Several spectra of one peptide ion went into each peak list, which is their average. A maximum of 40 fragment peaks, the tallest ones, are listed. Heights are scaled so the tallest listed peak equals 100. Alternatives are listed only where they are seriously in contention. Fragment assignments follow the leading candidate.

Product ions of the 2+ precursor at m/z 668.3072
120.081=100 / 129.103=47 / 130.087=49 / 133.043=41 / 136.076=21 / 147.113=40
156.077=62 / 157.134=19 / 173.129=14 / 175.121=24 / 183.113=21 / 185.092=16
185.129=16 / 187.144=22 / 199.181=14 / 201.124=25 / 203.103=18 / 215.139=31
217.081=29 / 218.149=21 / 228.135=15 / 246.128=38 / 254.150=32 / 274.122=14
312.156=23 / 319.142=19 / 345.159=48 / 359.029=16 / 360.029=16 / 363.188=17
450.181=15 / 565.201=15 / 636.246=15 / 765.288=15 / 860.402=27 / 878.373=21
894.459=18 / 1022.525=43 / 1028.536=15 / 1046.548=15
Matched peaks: 156.077 y1, 345.159 b3, 133.043 C(cam) immonium, 136.076 Y immonium, 878.373 y7, 157.134 a2, 319.142 y2, 185.129 b2, 636.246 y5, 450.181 y3, 765.288 y6
Best hit: IAC(cam)IIEADMYH
Chance of being right: 99%
Modified residues: carbamidomethylation on C3; Formula: C58H90N14O18S2; Calculated mass: 1334.5999 Da; Explained intensity: 28%; Protein match: 5-oxoprolinase subunit C (pxpC, P75745); Location: 258-268; Protein's organism: Escherichia coli; Order not shown by the fragments: I1-A2, A7-D8

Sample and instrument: The sample under study is from Escherichia coli. Fragmentation type: HCD.